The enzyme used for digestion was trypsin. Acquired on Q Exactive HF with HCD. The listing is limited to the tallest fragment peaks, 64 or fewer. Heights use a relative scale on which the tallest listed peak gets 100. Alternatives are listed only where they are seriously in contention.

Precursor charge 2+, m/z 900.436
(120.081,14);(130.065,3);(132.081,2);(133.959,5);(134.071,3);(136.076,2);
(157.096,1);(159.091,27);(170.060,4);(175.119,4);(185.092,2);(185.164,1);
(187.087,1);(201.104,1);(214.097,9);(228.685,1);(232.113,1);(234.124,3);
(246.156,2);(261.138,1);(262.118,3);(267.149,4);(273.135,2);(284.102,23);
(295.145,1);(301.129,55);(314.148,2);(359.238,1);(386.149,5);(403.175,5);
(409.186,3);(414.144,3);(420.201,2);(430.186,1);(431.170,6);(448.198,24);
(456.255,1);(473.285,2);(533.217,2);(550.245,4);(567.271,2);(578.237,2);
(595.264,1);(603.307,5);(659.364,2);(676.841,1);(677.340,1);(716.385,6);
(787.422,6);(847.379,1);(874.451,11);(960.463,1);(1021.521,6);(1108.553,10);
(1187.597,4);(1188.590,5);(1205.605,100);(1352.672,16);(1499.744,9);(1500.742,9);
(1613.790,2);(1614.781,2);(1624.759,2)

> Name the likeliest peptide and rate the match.
WNFFPSFSAGWNIAR
Certainty: firm

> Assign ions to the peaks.
y1 175.119, y2 246.156, y3 359.238, y4 473.285, y5 659.364, y6 716.385, y7 787.422, y8 874.451, y9 1021.521, y10 1108.553, y11 1205.605, y11²⁺ 603.307, y12 1352.672, y12²⁺ 676.841, y13 1499.744, y14 1613.790, b2 301.129, b3 448.198, b4 595.264, y4-NH3 456.255, y11-H2O 1187.597, y11-NH3 1188.590, b2-NH3 284.102, b3-H2O 430.186, b3-NH3 431.170, b4-NH3 578.237, a2 273.135, a3 420.201, a4 567.271, int. PS-CO 157.096, int. PS 185.092, int. NF-CO 234.124, int. NF 262.118, int. FF-CO 267.149, int. FF 295.145, int. NFF 409.186, imm. F 120.081, imm. W 159.091, y12²⁺ isotope 677.340, y13 isotope 1500.742, y14 isotope 1614.781

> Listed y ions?
y1, y2, y3, y4, y5, y6, y7, y8, y9, y10, y11, y12, y13 and y14.

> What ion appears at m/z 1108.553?
The peak at m/z 1108.553 belongs to y10, i.e. the last 10 residues (SFSAGWNIAR), charge 1+.

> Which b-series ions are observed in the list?
b2, b3 and b4.

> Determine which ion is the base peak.
Peak at m/z 1205.605, assigned y11: the last 11 residues (PSFSAGWNIAR), charge 1+.